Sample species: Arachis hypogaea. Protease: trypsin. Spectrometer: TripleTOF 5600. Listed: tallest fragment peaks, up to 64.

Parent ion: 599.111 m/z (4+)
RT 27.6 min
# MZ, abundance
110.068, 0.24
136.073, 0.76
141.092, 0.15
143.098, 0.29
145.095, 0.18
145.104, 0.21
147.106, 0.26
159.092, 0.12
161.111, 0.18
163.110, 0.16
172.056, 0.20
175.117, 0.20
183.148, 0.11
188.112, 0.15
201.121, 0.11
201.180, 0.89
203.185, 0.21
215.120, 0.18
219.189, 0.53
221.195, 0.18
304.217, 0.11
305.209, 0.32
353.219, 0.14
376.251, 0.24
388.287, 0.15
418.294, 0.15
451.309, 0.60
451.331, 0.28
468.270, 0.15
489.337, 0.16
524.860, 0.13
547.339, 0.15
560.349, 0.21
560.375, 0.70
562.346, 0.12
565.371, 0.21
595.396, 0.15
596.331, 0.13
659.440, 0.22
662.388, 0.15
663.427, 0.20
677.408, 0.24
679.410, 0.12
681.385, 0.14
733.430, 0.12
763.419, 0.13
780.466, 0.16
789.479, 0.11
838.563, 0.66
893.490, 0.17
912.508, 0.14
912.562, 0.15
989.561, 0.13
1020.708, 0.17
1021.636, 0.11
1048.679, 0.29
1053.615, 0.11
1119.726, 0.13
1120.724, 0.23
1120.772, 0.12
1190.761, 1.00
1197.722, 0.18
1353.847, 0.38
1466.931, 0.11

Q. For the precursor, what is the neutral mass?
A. Applying (m/z − 1.00728) × 4 yields 2392.415 Da.

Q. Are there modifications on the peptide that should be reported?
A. Yes, this peptide carries an iTRAQ 8-plex tag on the N-terminus, an iTRAQ 8-plex tag on K2 and an iTRAQ 8-plex tag on K13.

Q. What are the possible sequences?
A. [iTRAQ8plex]-TK[iTRAQ8plex]PLAAYIFTNNK[iTRAQ8plex]
Conf.: 99%

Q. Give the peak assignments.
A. {"565.371": "y2", "679.410": "y3", "780.466": "y4", "838.563": "b2", "1048.679": "b4", "524.860": "b4^2+", "1119.726": "b5", "560.375": "b5^2+", "1190.761": "b6", "1353.847": "b7", "677.408": "b7^2+", "1466.931": "b8", "662.388": "y3-NH3", "763.419": "y4-NH3", "1020.708": "a4", "353.219": "int. PLAA", "136.073": "imm(Y)"}

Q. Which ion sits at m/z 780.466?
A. Assignment for m/z 780.466: y4, i.e. the last 4 residues (TNNK), charge 1+.